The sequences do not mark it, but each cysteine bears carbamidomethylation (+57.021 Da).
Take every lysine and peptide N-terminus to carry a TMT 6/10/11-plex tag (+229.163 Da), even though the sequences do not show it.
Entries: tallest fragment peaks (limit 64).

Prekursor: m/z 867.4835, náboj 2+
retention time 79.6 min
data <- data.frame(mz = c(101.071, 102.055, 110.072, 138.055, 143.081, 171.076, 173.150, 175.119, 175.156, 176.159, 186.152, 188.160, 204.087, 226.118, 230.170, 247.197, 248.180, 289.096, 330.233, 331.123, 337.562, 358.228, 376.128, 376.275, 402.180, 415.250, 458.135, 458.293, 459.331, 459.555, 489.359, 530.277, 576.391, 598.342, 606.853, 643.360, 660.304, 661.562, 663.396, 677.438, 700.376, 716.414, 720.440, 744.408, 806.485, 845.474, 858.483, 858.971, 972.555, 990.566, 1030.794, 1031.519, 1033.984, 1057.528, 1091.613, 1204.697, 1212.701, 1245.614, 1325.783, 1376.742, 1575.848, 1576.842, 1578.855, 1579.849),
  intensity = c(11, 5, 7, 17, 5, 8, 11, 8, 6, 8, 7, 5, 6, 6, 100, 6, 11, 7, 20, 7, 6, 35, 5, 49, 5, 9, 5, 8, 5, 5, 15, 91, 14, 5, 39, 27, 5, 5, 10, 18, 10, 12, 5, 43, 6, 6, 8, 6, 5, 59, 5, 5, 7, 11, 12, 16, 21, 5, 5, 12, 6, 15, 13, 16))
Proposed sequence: QGDLTPSETSLK (very strong, 99%)
Modified residues: only the fixed ones | Chemical formula: C69[13C]8H130N16[15N]2O26 | Theoretical neutral mass: 1732.9613 Da | Share of listed intensity explained: 63% | Bonds covered: 10 of 11 | Protein match: Terminal uridylyltransferase 4 (Tut4, B2RX14) | Location: 836-847 | Order not fixed by the main ion series: P6-S7
Ions assigned:
ion	m/z
tag ion	230.170
b3	530.277
y7	990.566
y1	376.275
b5	744.408
b1	358.228
b4	643.360
a1	330.233
y4	677.438
y9	1204.697
y2	489.359
y3	576.391
y11	1376.742
y8	1091.613
a5	716.414
Q immonium	101.071
b8	1057.528
b2	415.250
precursor-H2O++	858.483
precursor-NH3++	858.971
y5	806.485
b10	1245.614
E immonium	102.055
y7-H2O	972.555

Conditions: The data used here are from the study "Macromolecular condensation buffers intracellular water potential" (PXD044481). Sample from Mus musculus. Proteolysis: trypsin. Instrument: Q Exactive, HCD.